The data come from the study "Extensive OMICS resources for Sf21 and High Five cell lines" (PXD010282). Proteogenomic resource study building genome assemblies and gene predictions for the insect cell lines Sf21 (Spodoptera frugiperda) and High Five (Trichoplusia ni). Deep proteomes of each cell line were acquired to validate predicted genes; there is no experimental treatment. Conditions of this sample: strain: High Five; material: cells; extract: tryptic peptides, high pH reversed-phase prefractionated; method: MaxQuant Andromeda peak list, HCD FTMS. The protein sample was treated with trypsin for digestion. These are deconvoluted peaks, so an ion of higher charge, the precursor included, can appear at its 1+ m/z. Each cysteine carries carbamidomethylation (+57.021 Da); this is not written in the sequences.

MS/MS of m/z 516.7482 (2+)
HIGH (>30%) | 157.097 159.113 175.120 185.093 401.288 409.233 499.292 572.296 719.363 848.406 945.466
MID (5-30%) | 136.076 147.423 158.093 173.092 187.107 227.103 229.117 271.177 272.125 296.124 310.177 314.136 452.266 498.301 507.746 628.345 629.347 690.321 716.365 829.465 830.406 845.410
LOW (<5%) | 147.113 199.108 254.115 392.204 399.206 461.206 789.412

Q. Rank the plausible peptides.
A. SPEFYPHR
Probability correct: 99%

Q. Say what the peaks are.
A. Imm-Y (136.076), a2 (157.097), y1-NH3 (158.093), y1 (175.120), b2 (185.093), internal PE-CO (199.108), internal PE (227.103), b3-H2O (296.124), b3 (314.136), y3-NH3 (392.204), y3 (409.233), b4 (461.206), p-H2O++ (507.746), y4 (572.296), y5 (719.363), y6 (848.406), y7 (945.466)